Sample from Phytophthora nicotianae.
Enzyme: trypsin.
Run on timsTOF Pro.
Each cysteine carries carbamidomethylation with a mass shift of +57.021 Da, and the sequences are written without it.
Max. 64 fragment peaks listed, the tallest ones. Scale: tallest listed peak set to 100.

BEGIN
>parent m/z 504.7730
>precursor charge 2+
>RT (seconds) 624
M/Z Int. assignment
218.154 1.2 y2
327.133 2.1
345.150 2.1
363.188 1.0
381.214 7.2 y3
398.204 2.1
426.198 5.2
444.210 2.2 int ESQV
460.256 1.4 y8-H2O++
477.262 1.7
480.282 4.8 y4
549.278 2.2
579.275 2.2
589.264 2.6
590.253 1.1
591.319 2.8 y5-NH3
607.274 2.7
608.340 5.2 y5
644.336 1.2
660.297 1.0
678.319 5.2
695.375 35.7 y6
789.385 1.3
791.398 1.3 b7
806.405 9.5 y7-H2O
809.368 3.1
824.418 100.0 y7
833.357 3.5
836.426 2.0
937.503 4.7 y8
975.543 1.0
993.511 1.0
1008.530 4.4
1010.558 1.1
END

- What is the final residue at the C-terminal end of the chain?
  K (lysine).

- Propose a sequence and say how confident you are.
  AIESQVYAK
Confidence in the match: 0.99

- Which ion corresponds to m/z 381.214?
  The ion observed at m/z 381.214 is y3. It represents the last 3 residues (YAK), charge 1+.